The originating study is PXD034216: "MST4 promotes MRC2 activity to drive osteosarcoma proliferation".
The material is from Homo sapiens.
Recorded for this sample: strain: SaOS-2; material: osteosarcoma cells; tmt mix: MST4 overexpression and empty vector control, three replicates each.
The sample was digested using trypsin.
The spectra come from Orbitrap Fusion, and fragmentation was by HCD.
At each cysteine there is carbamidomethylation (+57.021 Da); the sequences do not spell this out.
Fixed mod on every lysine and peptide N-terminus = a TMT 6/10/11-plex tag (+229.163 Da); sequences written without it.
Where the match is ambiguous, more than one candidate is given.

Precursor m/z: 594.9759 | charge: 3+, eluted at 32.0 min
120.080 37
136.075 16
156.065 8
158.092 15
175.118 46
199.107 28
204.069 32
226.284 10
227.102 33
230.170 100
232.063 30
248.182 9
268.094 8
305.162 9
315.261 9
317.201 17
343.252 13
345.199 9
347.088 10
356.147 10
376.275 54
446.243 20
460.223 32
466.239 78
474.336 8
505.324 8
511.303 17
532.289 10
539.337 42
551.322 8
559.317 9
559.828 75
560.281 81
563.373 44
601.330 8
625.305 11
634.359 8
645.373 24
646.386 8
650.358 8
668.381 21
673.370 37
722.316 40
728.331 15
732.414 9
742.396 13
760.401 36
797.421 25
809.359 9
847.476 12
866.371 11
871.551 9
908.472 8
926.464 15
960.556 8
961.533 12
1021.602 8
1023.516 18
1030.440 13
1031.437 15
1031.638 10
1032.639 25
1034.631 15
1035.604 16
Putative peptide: SENISPEEEYK
Posterior probability: 99%
Modifications: only the fixed ones | Calculated monoisotopic mass: 1781.9089 Da | Share of listed intensity explained: 38% | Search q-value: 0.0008 | Source protein: Nck-associated protein 1 (NCKAP1, Q9Y2A7) | Position in protein: 984-994 | Species: Homo sapiens | Measured neutral mass: 1781.906 Da
Identified fragments: 136.075 is imm(Y); 230.170 is tag ion; 317.201 is b1; 376.275 is y1; 446.243 is b2; 532.289 is a3; 539.337 is y2; 560.281 is b3; 645.373 is a4; 668.381 is y3; 673.370 is b4; 742.396 is b5-H2O; 760.401 is b5; 797.421 is y4; 926.464 is y5; 1023.516 is y6